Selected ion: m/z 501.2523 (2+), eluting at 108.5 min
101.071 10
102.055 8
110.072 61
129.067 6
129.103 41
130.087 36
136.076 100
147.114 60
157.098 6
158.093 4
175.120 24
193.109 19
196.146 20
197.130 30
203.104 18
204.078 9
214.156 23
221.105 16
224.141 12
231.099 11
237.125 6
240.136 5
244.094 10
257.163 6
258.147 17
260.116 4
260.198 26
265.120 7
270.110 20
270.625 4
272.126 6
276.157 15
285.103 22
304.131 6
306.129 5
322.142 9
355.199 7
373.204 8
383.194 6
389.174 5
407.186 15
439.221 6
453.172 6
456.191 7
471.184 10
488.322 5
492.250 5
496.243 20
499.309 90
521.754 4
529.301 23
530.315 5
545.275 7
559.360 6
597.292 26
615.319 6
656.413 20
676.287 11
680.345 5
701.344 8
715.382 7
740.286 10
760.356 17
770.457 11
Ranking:
1. QLYTGYEK, 99%
Chemical formula: C46H68N10O15
Error: +3.5 ppm
Observed mass: 1000.490 Da
Peak annotations:
101.071 10 a(1)
102.055 8 immonium E
110.072 61 unknown
129.067 6 unknown
129.103 41 y(1)-H2O
130.087 36 y(1)-NH3
136.076 100 immonium Y
147.114 60 y(1)
157.098 6 unknown
158.093 4 unknown
175.120 24 unknown
193.109 19 unknown
196.146 20 unknown
197.130 30 unknown
203.104 18 unknown
204.078 9 unknown
214.156 23 a(2)
221.105 16 unknown
224.141 12 b(2)-H2O
231.099 11 unknown
237.125 6 unknown
240.136 5 unknown
244.094 10 unknown
257.163 6 unknown
258.147 17 y(2)-H2O
260.116 4 unknown
260.198 26 unknown
265.120 7 unknown
270.110 20 unknown
270.625 4 unknown
272.126 6 unknown
276.157 15 y(2)
285.103 22 unknown
304.131 6 int. YTG-H2O
306.129 5 unknown
322.142 9 int. YTG
355.199 7 unknown
373.204 8 unknown
383.194 6 unknown
389.174 5 unknown
407.186 15 unknown
439.221 6 y(3)
453.172 6 unknown
456.191 7 unknown
471.184 10 unknown
488.322 5 unknown
492.250 5 parent-H2O 2+
496.243 20 y(4)
499.309 90 unknown
521.754 4 unknown
529.301 23 unknown
530.315 5 unknown
545.275 7 b(5)-H2O
559.360 6 unknown
597.292 26 y(5)
615.319 6 unknown
656.413 20 unknown
676.287 11 unknown
680.345 5 unknown
701.344 8 unknown
715.382 7 unknown
740.286 10 unknown
760.356 17 y(6)
770.457 11 unknown
Looks chimeric with: HM[Oxidation]WPGDIK (2+, m/z 500.24): y(2) 260.198, b(2) 285.103, b(3) 471.184, y(5) 529.301, y(6) 715.382, b(6) 740.286

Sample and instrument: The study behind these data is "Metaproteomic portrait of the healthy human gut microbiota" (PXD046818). Digestion enzyme: trypsin. Acquired on orbitrap with HCD.